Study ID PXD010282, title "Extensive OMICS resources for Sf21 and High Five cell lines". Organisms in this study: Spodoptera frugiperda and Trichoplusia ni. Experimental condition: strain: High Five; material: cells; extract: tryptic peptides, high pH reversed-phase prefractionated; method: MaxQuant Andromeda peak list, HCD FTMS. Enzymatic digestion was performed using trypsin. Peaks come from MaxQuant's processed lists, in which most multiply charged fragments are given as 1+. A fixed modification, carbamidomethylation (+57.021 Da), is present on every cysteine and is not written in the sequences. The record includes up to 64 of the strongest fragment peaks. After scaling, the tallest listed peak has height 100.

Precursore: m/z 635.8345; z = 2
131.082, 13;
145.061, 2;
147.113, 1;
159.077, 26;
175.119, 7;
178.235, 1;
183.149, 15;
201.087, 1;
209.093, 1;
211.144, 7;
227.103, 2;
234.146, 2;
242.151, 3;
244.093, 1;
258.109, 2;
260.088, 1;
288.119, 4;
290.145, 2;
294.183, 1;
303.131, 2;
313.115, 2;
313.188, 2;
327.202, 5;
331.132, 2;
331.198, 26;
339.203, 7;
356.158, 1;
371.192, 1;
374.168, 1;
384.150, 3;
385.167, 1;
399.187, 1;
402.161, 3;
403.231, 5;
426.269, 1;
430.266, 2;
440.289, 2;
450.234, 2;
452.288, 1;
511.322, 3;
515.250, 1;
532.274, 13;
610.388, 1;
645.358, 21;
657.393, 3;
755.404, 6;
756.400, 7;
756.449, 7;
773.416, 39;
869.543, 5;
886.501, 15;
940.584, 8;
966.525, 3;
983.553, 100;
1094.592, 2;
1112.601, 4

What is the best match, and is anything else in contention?
SAEPIQLELDR (prob. 99%)

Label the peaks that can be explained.
175.119 → y1
290.145 → y2
403.231 → y3
532.274 → y4
645.358 → y5
773.416 → y6
886.501 → y7
983.553 → y8
1112.601 → y9
159.077 → b2
288.119 → b3
515.250 → y4-NH3
755.404 → y6-H2O
966.525 → y8-NH3
1094.592 → y9-H2O
131.082 → a2
183.149 → internal PI-CO
201.087 → internal AE
209.093 → internal EP-H2O
211.144 → internal PI
227.103 → internal EP
242.151 → internal IQ
339.203 → internal PIQ
371.192 → internal QLE
452.288 → internal PIQL